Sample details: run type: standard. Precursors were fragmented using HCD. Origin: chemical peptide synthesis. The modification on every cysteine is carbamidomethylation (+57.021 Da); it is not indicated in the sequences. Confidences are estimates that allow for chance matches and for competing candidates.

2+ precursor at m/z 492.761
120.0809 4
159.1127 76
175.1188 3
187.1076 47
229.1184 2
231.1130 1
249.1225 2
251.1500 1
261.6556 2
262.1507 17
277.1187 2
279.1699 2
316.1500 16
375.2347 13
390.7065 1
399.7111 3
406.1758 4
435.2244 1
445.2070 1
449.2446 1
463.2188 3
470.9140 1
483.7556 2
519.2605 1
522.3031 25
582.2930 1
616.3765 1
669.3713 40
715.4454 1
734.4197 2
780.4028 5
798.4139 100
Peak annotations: 175.12 -> y(1) +R | 262.15 -> y(2) +S | 375.23 -> y(3) +L | 522.30 -> y(4) +F | 261.66 -> y(4)^2 | 669.37 -> y(5) +F | 798.41 -> y(6) +E | 399.71 -> y(6)^2 | 449.24 -> y(7)^2 +V | 187.11 -> b(2) +SV | 316.15 -> b(3) +E | 463.22 -> b(4) +F | 780.40 -> y(6)-H2O | 390.71 -> y(6)-H2O^2 | 445.21 -> b(4)-H2O | 159.11 -> a(2) | 435.22 -> a(4) | 483.76 -> p-H2O^2 | 229.12 -> int VE | 249.12 -> int EF-CO | 277.12 -> int EF | 120.08 -> immonium F
Top hit: SVEFFLSR
Chance of being right: 99%
Not ruled out: nothing close
Formula: C46H69N11O13
Theoretical neutral mass: 983.5076 Da
Neutral mass: 983.507 Da
Stretches of unproven order: none